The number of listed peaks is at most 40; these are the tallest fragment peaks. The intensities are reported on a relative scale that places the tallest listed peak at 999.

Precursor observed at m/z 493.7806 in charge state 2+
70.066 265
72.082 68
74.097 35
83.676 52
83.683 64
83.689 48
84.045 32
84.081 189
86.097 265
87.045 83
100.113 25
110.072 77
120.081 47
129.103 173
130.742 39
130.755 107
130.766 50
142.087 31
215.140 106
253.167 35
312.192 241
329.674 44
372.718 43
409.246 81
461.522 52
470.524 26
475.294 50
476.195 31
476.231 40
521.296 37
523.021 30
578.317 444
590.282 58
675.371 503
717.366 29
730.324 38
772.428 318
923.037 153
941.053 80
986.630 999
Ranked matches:
1. LRHNGPPPV, probability 0.99
PTMs: none | Formula: C44H71N15O11 | Calculated mass: 985.5457 Da | Precursor mass error: +0.9 ppm | Explained intensity: 49% | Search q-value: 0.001 | Protein: Inositol 1,4,5-triphosphate receptor associated 2 (IRAG2, Q12912) | Residues: 547-555 | Order not shown by the fragments: L1-R2, H3-N4, P8-V9
Peak annotations: 215.140 -> y2, 312.192 -> y3, 409.246 -> y4, 717.366 -> y7, 521.296 -> b4, 578.317 -> b5, 675.371 -> b6, 772.428 -> b7, 253.167 -> b2-NH3, 329.674 -> b6-NH3++, 70.066 -> imm(P), 72.082 -> imm(V), 86.097 -> imm(L/I), 110.072 -> imm(H)

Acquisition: The sample is from Homo sapiens. Sample details: material: leukemic blasts; clinical group: acute myeloid leukemia; extract: MHC class I peptides. Undigested sample; no protease applied. Source instrument: Q Exactive HF.